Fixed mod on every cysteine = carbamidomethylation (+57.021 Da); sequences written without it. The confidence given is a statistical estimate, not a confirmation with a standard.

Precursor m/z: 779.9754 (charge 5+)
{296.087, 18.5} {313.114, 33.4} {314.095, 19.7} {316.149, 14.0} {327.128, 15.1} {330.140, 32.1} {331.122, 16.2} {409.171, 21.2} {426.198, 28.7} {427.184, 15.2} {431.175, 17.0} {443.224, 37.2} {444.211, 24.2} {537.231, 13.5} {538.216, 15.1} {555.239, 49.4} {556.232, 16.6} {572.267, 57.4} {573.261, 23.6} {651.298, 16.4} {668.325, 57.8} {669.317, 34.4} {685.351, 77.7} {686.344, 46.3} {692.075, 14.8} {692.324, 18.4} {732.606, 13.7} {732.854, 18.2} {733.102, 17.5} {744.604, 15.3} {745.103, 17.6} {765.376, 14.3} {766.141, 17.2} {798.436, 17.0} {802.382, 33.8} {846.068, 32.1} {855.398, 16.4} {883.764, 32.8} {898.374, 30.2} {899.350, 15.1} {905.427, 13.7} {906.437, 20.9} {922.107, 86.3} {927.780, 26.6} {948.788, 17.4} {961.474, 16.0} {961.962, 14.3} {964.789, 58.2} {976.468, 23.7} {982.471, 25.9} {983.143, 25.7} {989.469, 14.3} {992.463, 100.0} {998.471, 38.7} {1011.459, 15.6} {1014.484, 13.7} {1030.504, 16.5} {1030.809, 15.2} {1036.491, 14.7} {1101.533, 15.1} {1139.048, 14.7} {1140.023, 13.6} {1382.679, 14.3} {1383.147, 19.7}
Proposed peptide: not identified
Measured neutral mass: 3894.841 Da

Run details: Source organism: Homo sapiens. Sample conditions: material: cell-derived xenograft tumor; extract: HA-agarose immunoprecipitate, tryptic digest. Digestion protease: trypsin. The spectra come from Q Exactive HF, and fragmentation was by HCD.